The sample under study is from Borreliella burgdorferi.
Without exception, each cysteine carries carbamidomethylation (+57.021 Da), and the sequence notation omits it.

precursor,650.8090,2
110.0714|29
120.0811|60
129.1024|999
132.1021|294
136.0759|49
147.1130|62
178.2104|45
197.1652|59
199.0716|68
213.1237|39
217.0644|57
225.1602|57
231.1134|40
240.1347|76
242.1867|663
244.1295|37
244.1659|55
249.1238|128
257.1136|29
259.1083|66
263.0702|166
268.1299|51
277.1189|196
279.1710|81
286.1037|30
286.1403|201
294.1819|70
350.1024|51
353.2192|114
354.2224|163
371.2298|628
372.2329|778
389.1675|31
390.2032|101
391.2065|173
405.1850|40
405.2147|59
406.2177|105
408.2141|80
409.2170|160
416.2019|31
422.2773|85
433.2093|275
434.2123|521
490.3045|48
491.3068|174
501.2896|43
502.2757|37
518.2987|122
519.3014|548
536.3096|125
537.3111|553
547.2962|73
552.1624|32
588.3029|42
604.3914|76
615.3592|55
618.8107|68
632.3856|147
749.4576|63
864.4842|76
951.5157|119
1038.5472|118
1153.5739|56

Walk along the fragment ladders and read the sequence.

For the precursor at m/z 650.8090 in charge state 2+, the neutral mass is 1299.603 Da.

y ladder as read from the C-terminus, with water plus a proton (19.018) as the base:
y1 147.1130: +128.0952 = K
y2 294.1819: +147.0689 = F
y3 422.2773: +128.0954 = K
y? 749.4576: +327.1803 = a gap of unknown composition
y? 864.4842: +115.0266 = D
y? 951.5157: +87.0315 = S
y? 1038.5472: +87.0315 = S
y? 1153.5739: +115.0267 = D
Step from the final y ion to the whole peptide (MH+): 147.04 = M(+15.99)

Start at 1.007 (a proton) and follow the b series from the N-terminus:
b2 263.0702: +262.0629 = possibly D + M(+15.99), or M + M (order not shown)
b3 350.1024: +87.0322 = S
b5 552.1624: +202.0600 = possibly A + M, or D + S (order not shown)

Putting the steps together: M[Oxidation]DSSD{327.1803}KFK. This is not a full sequence.

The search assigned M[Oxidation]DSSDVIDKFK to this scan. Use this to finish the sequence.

The gap of 327.1803 is VID, calculated 327.179.
Peptide mass: 1299.602 Da (calculated).

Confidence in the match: near certain
What each peak is:
120.0811  imm F
129.1024  y1-H2O
147.1130  y1
199.0716  b2-CH4SO
263.0702  b2
286.1037  b3-CH4SO
294.1819  y2
350.1024  b3
389.1675  int. SSDV
422.2773  y3
519.3014  y4-H2O
552.1624  b5
618.8107  precursor-CH4SO^2+
749.4576  y6
864.4842  y7
951.5157  y8
1038.5472  y9
1153.5739  y10